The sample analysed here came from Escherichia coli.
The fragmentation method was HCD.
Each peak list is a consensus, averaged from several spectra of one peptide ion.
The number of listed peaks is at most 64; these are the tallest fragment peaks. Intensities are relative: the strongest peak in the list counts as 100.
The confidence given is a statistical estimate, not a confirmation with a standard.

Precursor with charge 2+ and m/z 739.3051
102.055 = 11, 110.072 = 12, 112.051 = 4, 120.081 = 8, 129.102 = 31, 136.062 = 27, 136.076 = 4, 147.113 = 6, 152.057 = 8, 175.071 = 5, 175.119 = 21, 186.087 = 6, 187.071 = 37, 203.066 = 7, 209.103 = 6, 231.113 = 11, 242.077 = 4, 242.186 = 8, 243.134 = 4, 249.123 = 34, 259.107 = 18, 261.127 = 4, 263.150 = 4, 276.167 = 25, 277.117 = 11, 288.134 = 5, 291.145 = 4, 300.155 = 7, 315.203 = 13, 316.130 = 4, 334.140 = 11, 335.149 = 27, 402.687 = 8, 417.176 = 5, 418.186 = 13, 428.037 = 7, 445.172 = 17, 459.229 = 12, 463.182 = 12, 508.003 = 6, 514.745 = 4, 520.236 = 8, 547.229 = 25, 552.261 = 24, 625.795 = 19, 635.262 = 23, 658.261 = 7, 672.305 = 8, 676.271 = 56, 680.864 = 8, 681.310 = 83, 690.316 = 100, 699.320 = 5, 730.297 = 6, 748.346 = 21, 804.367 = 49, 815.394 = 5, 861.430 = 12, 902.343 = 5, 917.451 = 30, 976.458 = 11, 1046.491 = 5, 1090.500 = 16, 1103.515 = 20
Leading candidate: EFGELKEET(ph)C(cam)R, confident
Elemental formula: C58H93N16O25PS
Protein's organism: Escherichia coli
Assigned peaks: y1 at 175.119, y2 at 335.149, y6 at 902.343, b2 at 277.117, b3 at 334.140, b4 at 463.182, y3-H3PO4 at 418.186, y4-H3PO4 at 547.229, y5-H3PO4 at 676.271, y6-H3PO4 at 804.367, y6-H3PO4^2+ at 402.687, y7-H3PO4 at 917.451, y7-H3PO4^2+ at 459.229, y8-H3PO4 at 1046.491, y9-H3PO4 at 1103.515, y9-H3PO4^2+ at 552.261, y10-H3PO4^2+ at 625.795, b2-H2O at 259.107, b3-H2O at 316.130, b4-H2O at 445.172, b7-H2O at 815.394, a1 at 102.055, a2 at 249.123, p-H3PO4^2+ at 690.316, p-H2O^2+ at 730.297, internal GE at 187.071, internal LK at 242.186, internal EL at 243.134, internal GEL at 300.155, imm F at 120.081